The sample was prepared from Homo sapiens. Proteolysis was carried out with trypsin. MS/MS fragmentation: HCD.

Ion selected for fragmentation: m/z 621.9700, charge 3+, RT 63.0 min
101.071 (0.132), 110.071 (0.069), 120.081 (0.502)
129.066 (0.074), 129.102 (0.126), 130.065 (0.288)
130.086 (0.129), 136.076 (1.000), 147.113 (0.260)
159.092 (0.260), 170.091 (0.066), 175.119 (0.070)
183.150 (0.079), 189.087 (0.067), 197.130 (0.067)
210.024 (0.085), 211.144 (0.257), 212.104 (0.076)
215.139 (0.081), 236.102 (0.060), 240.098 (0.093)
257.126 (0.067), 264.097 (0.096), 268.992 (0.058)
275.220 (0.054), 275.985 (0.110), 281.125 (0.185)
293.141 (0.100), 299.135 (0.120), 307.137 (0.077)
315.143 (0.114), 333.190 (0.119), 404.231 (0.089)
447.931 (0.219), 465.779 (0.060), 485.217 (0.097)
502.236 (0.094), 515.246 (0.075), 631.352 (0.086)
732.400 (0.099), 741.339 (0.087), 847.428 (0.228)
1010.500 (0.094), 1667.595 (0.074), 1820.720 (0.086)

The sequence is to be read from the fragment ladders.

Precursor m/z 621.9700 at 3+ works out to 1862.888 Da neutral mass.

Take water plus a proton (19.018) as the start and read the y series from the C-terminus:
y1 147.113: +128.095 = K
y2 333.190: +186.077 = W
y3 404.231: +71.041 = A
y5 631.352: +227.121 = perhaps A + R, or L/I + N, or Q + V (order unknown)
y6 732.400: +101.048 = T
y7 847.428: +115.028 = D
y8 1010.500: +163.072 = Y
What is left from the last y ion to MH+: 853.40 = residues not identified by this step

The b series goes from the N-terminus, and its starting value is a proton (1.007):
b 299.135: +298.128 = residues not identified by this step
b 485.217: +186.082 = W
b 741.339: +256.122 = maybe Q + Q

From b 741.339, y 1010.500 and the neutral mass: 113.06 = L/I

Combined: <gap 298.128>W<gap 256.122>LYDT<gap 227.121>AWK. These steps give only the mass of each gap. I and L are not distinguished.

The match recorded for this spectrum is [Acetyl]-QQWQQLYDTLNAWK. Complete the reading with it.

298.128: [Acetyl]-QQ, 298.128 by calculation
256.122: QQ, 256.117 by calculation
227.121: LN, 227.127 by calculation
Total: 1862.895 Da calculated, 1862.888 Da from the precursor.

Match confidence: 99%
Peak annotations:
| m/z | ion |
|---|---|
| 136.076 | immonium Y |
| 147.113 | y_1 |
| 159.092 | immonium W |
| 847.428 | y_7 |
| 281.125 | b_2-18 |
| 101.071 | immonium Q |
| 130.086 | y_1-17 |
| 129.102 | y_1-18 |
| 299.135 | b_2 |
| 333.190 | y_2 |
| 315.143 | internal-QW |
| 732.400 | y_6 |
| 485.217 | b_3 |
| 1010.500 | y_8 |
| 404.231 | y_3 |
| 741.339 | b_5 |
| 631.352 | y_5 |
| 215.139 | internal-TL |
| 257.126 | internal-QQ |
| 197.130 | internal-TL-18 |